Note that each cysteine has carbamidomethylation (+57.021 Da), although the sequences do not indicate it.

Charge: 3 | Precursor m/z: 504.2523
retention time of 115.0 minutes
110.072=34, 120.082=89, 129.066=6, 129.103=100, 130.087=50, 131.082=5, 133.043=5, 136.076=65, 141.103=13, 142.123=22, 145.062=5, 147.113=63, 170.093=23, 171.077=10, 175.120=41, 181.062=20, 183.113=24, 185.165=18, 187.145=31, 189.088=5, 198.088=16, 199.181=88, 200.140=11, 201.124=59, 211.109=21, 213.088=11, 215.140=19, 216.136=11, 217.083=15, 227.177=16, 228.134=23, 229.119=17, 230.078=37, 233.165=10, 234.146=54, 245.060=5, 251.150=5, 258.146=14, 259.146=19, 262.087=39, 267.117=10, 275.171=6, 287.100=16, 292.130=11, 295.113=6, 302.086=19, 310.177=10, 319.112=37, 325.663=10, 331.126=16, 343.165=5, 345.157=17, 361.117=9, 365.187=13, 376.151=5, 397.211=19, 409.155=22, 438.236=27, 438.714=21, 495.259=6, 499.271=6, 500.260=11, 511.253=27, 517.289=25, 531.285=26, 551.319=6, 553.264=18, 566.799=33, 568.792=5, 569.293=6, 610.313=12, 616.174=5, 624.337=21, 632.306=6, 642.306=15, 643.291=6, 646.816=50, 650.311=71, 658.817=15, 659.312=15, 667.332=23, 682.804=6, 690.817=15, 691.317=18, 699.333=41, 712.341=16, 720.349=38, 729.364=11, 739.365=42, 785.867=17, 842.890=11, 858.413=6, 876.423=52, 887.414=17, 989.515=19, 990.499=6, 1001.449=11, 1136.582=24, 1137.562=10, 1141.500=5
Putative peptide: INM[+15.9949]FLHDINYSK (very high, 99%)
Formula: C68H103N17O20S | Monoisotopic mass: 1509.7286 Da | Error: +4.3 ppm | Cleavages seen: 11 of 11 | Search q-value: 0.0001 | Neutral mass: 1509.735 Da | Residues whose order the peaks leave open: none
Peak assignments:
ion	m/z
y1 +K	147.113
y2 +S	234.146
y3 +Y	397.211
y4 +N	511.253
y5 +I	624.337
y6 +D	739.365
y7 +H	876.423
y7++	438.714
y8 +L	989.515
y8++	495.259
y9 +F	1136.582
y9++	568.792
y10++ +M[+15.9949]	642.306
y11++ +N	699.333
b2 +IN	228.134
b7	887.414
y1-H2O	129.103
y1-NH3	130.087
y2-H2O	216.136
y7-H2O	858.413
y10-CH4SO++	610.313
y11-CH4SO++	667.332
y11-NH3++	690.817
b2-NH3	211.109
a2	200.140
internal DIN	343.165
internal NM[+15.9949]F	409.155
immonium H	110.072
immonium F	120.082
immonium Y	136.076
y9++ isotope	569.293
y11-NH3++ isotope	691.317

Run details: Sample details: organism: Helicobacter pylori. The protein sample was treated with trypsin for digestion.